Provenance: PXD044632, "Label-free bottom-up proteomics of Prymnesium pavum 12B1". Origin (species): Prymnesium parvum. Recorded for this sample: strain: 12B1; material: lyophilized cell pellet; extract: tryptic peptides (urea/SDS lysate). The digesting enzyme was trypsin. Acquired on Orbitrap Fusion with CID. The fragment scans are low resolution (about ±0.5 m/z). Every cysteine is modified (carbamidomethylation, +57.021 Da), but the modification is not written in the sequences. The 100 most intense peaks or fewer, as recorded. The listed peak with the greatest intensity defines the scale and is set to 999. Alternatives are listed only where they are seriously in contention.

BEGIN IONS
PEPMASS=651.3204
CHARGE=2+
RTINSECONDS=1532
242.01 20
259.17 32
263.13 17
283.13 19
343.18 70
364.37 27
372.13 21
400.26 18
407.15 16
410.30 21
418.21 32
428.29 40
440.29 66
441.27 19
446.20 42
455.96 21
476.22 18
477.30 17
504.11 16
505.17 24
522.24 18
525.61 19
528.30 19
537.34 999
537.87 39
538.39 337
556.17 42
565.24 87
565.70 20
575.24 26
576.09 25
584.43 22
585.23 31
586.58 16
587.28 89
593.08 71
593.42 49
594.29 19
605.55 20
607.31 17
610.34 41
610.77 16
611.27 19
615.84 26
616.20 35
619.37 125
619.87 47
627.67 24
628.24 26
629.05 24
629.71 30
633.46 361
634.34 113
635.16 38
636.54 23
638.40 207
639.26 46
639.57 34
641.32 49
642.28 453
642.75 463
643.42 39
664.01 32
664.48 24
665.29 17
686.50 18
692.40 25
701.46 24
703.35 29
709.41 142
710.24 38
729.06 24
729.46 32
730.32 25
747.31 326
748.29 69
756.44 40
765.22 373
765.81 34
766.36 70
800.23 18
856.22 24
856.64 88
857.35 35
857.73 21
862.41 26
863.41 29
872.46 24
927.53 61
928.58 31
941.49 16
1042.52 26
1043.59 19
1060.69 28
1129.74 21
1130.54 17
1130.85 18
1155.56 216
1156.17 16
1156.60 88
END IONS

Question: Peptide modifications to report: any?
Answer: Yes, the peptide has oxidation on M6.

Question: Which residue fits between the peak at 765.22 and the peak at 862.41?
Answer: The spacing of 97.19 matches proline (P), whose residue mass is 97.05.

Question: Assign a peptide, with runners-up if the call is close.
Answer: ATSDAM(+15.99)ATPPPVK (confidence 99%)

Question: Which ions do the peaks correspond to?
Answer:
* 343.18 = y3
* 418.21 = a5
* 440.29 = y4
* 441.27 = y4+i
* 446.20 = b5
* 537.34 = y5
* 565.24 = a6 or y11^2
* 575.24 = b6-18
* 615.84 = y12^2
* 638.40 = y6
* 639.26 = y6+i
* 642.75 = p-18^2
* 692.40 = y7-17
* 709.41 = y7
* 710.24 = y7+i
* 747.31 = b8-18
* 748.29 = b8-18+i
* 765.22 = b8
* 856.64 = y8
* 862.41 = b9
* 927.53 = y9
* 928.58 = y9+i
* 1042.52 = y10
* 1043.59 = y10+i
* 1155.56 = b12

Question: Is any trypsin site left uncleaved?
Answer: No, none.

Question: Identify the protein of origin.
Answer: Pyruvate carboxylase (AB1Y20_000691, A0AB34K658), residues 28 to 40.

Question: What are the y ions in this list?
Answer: y3, y4, y5, y6, y7, y8, y9, y10 and y12.

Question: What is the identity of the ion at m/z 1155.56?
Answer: The peak at m/z 1155.56 belongs to b12, i.e. the first 12 residues (ATSDAMATPPPV), charge 1+.